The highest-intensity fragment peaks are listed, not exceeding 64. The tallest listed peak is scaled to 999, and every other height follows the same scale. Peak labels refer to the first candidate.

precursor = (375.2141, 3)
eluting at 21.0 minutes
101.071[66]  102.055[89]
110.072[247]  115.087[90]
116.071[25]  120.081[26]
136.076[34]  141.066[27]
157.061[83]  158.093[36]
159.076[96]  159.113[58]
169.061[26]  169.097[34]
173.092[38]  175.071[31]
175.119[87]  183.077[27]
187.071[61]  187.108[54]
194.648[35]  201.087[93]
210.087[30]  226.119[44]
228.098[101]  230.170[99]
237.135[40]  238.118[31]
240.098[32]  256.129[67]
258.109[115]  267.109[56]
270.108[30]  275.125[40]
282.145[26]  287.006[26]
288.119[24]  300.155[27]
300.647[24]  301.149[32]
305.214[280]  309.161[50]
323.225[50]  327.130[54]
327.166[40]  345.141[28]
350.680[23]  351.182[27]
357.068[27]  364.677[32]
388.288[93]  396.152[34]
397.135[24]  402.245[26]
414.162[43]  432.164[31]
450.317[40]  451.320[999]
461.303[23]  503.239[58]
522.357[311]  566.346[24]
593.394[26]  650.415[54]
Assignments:
451.32  y1 +K(tmtpro)
522.36  y2 +A
593.39  y3 +A
650.42  y4 +G
187.11  b2 +VS
169.10  b2-18
256.13  b3-18
327.17  b4-18
159.11  a2
240.10  AEG-18 internal
258.11  AEG internal
270.11  SAE-18 internal
288.12  SAE internal
345.14  SAEG internal
102.06  Imm-E
305.21  whole tag
Best candidate: VSSAEGAAK(tmtpro) (confident)
Elemental formula: C41[13C]7H83N11[15N]2O17; Mass error: -0.1 ppm; Protein: Non-histone chromosomal protein HMG-14 (HMGN1, P05114); Protein positions: 6-14; Protein's organism: Homo sapiens; Stretches of unproven order: V1-S2, S3-E5

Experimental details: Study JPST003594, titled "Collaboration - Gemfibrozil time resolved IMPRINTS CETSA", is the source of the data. Biological source: Homo sapiens. Sample details: strain: PC3; fraction: 18. The proteins were cleaved with trypsin. The instrument in this experiment was Q Exactive; ions were fragmented by HCD.